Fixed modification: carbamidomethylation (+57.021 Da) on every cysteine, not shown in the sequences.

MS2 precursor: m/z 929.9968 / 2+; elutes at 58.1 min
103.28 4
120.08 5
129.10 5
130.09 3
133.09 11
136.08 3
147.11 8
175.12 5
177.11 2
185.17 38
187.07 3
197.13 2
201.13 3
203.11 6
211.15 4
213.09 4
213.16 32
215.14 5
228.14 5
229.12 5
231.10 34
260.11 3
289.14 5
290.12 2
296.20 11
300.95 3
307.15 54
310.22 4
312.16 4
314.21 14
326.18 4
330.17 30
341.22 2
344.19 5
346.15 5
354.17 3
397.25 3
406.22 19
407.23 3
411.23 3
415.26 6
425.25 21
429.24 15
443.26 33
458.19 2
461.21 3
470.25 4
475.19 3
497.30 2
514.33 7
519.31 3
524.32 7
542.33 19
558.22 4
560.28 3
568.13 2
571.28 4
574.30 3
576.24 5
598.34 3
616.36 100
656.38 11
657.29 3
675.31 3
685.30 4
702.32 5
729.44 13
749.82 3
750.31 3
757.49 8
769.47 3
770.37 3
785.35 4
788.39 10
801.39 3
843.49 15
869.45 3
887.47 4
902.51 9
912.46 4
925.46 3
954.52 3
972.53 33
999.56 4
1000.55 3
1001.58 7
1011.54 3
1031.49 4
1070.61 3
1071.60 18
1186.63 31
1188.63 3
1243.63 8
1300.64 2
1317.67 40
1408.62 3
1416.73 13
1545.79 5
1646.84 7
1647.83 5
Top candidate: VITEVMDVENLPLVCK
Chance of being right: 0.99
Elemental formula: C81H139N19O26S2
Theoretical neutral mass: 1857.9580 Da
Explained intensity: 79%
Cleavages seen: 14 of 15
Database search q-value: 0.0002
From protein: 3-deoxy-7-phosphoheptulonate synthase (aroF, A0AAW9JVY2)
Residues: 161-176
Species: Carnobacterium maltaromaticum
Observed mass: 1857.979 Da
Stretches of unproven order: V1-I2
Ion assignments: 129.10 is y1-H2O | 130.09 is y1-NH3 | 147.11 is y1 | 185.17 is a2 | 197.13 is int. IT-H2O | 201.13 is int. EV-CO | 203.11 is int. TE-CO | 211.15 is int. LP | 213.09 is int. TE-H2O | 213.16 is b2 | 215.14 is int. IT | 228.14 is int. NL | 229.12 is int. EV | 231.10 is int. TE | 260.11 is int. VC | 289.14 is y2-H2O | 290.12 is y2-NH3 | 296.20 is b3-H2O | 307.15 is y2 | 310.22 is int. PLV | 312.16 is int. TEV-H2O | 314.21 is b3 | 326.18 is int. ITE-H2O | 330.17 is int. TEV | 344.19 is int. ITE | 346.15 is int. VMD | 406.22 is y3 | 415.26 is a4 | 425.25 is b4-H2O | 443.26 is b4 | 458.19 is int. DVEN | 461.21 is int. TEVM | 470.25 is int. PLVC | 475.19 is int. EVMD | 514.33 is a5 | 519.31 is y4 | 524.32 is b5-H2O | 542.33 is b5 | 616.36 is y5 | 729.44 is y6 | 788.39 is b7 | 843.49 is y7 | 869.45 is b8-H2O | 887.47 is b8 | 954.52 is y8-H2O | 972.53 is y8 | 1071.60 is y9 | 1186.63 is y10 | 1243.63 is b11 | 1300.64 is y11-NH3 | 1317.67 is y11 | 1416.73 is y12 | 1545.79 is y13 | 1646.84 is y14

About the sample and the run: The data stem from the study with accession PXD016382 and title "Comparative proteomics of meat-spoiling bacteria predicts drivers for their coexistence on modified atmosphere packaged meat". Conditions of this sample: material: bacterial cells; medium: meat simulation medium; time: exponential growth phase. Proteolysis: trypsin. Instrument = Q Exactive HF-X; fragmentation = HCD.